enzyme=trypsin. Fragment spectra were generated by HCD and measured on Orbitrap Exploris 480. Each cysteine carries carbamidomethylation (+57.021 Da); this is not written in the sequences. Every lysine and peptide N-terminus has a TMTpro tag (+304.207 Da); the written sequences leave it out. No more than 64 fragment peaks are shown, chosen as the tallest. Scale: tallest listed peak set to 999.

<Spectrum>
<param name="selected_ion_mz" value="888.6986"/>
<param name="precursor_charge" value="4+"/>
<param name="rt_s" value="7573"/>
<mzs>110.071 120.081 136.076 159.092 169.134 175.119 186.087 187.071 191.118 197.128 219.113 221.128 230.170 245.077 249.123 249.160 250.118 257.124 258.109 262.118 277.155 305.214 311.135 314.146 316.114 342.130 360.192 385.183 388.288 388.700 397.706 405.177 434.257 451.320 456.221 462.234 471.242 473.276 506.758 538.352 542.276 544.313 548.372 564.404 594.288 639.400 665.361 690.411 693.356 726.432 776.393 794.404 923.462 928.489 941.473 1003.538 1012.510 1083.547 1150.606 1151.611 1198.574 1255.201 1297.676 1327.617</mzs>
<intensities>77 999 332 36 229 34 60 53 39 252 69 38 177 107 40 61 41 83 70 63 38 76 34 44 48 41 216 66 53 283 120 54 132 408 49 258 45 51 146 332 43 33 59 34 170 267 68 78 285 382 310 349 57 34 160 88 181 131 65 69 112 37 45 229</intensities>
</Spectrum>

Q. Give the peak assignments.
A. 451.320 [y(1)], 538.352 [y(2)], 639.400 [y(3)], 726.432 [y(4)], 1003.538 [y(6)], 1150.606 [y(7)], 1297.676 [y(8)], 434.257 [b(1)], 594.288 [b(2)], 693.356 [b(3)], 794.404 [b(4)], 941.473 [b(5)], 1012.510 [b(6)], 1083.547 [b(7)], 1198.574 [b(8)], 1327.617 [b(9)], 776.393 [b(4)-H2O], 923.462 [b(5)-H2O], 665.361 [a(3)], 169.134 [PV-CO internal], 186.087 [GQ internal], 187.071 [AD internal], 191.118 [FA-CO internal], 197.128 [PV internal], 219.113 [FA internal], 221.128 [TF-CO internal], 245.077 [DE internal], 249.123 [TF internal], 249.160 [YI-CO internal], 257.124 [QQ internal], 258.109 [AAD internal], 262.118 [FN internal], 277.155 [YI internal], 314.146 [GQQ internal], 316.114 [ADE internal], 342.130 [DEP internal], 360.192 [PVY internal], 385.183 [AGQQ internal], 405.177 [FAAD internal], 473.276 [PVYI internal], 544.313 [PVYIA internal], 120.081 [immonium F], 136.076 [immonium Y], 305.214 [whole tag], 1151.611 [y(7) M+1]

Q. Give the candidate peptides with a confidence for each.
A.
- ECVTFAADEPVYIAGQQAFFNYSTSK (near certain)